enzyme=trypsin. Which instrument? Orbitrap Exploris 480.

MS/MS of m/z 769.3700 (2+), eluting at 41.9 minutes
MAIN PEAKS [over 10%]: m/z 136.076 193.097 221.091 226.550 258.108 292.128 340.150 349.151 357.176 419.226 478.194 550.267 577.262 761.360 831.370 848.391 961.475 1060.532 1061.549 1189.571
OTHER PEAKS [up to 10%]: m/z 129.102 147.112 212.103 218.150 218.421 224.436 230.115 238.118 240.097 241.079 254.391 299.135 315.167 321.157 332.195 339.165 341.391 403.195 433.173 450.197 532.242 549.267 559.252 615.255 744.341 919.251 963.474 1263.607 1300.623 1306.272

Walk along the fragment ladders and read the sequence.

The precursor ion at m/z 769.3700 carries charge 2+, so its neutral mass is 1536.725 Da.

y series, read from the C-terminus, beginning at water plus a proton (19.018):
y1 147.112: +128.094 = K
y2 218.150: +71.038 = A
y3 332.195: +114.045 = N
y4 419.226: +87.031 = S
y5 550.267: +131.041 = M
y7 761.360: +211.093 = maybe N + P; order not shown
y8 848.391: +87.031 = S
y9 961.475: +113.084 = L/I
y10 1060.532: +99.057 = V
y11 1189.571: +129.039 = E
Difference between MH+ and the last y ion: 348.16 = residues left unassigned

b series (read from the N-terminus; start 1.007, a proton):
b2 221.091: +220.084 = maybe G + Y; order not shown
b3 349.151: +128.060 = Q
b4 478.194: +129.043 = E
b5 577.262: +99.068 = V

Result: <220.084>QEVLS<211.093>MSNAK, incomplete where a mass is shown. I and L are not distinguished.

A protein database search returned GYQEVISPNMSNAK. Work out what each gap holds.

GY weighs 220.085, for the gap of 220.084.
PN weighs 211.096, for the gap of 211.093.
Calculated mass 1536.724 Da; observed 1536.725 Da.

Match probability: 99%
Labelled peaks: 129.102 is y1-H2O, 136.076 is immonium Y, 147.112 is y1, 193.097 is a2, 212.103 is internal PN, 218.150 is y2, 221.091 is b2, 230.115 is internal QE-CO, 240.097 is internal QE-H2O, 258.108 is internal QE, 292.128 is internal YQ, 299.135 is internal SPN, 315.167 is y3-NH3, 321.157 is a3, 332.195 is y3, 339.165 is internal QEV-H2O, 349.151 is b3, 357.176 is internal QEV, 419.226 is y4, 450.197 is a4, 478.194 is b4, 549.267 is a5, 550.267 is y5, 559.252 is b5-H2O, 577.262 is b5, 615.255 is internal PNMSNA, 744.341 is y7-NH3, 761.360 is y7, 831.370 is y8-NH3, 848.391 is y8, 961.475 is y9, 1060.532 is y10, 1189.571 is y11, 1300.623 is y12-NH3